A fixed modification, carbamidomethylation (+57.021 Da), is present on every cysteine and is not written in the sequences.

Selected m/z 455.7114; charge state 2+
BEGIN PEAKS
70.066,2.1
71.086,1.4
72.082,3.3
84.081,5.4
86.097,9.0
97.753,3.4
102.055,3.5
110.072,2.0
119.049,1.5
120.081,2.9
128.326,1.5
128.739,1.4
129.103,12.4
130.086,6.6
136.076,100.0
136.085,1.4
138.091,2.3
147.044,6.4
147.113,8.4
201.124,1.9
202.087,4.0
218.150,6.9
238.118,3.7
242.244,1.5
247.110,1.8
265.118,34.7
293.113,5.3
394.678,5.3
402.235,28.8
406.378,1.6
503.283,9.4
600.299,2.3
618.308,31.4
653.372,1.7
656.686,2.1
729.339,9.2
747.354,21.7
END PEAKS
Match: YEDTPSAK
Est. probability: 99%
Modified residues: none
Formula: C39H59N9O16
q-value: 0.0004
From protein: Beta-glucosidase (SAMN05444388_104193, A0A1M5MJ24)
Residues: 623-630
Measured neutral mass: 909.408 Da
Ion assignments: 70.066: imm P | 84.081: imm K-NH3 | 102.055: imm E | 129.103: y1-H2O | 130.086: y1-NH3 | 136.076: imm Y | 147.113: y1 | 201.124: y2-NH3 | 218.150: y2 | 265.118: a2 | 293.113: b2 | 402.235: y4 | 503.283: y5 | 600.299: y6-H2O | 618.308: y6 | 729.339: y7-H2O | 747.354: y7

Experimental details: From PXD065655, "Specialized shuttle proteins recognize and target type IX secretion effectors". Taxonomy: Flavobacterium johnsoniae. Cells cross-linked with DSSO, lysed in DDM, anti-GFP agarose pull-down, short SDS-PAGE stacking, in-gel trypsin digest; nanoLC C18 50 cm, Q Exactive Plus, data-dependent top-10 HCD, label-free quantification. Conditions of this sample: strain: CJ1827 (streptomycin-resistant derivative of ATCC 17061); material: cell lysate; medium: Casitone Yeast Extract (CYE); extract: anti-GFP co-immunoprecipitation after DSSO cross-linking. Proteolytic enzyme: trypsin. Data acquired on Q Exactive Plus. Fragment peaks have been charge-reduced to 1+ wherever their charge could be determined.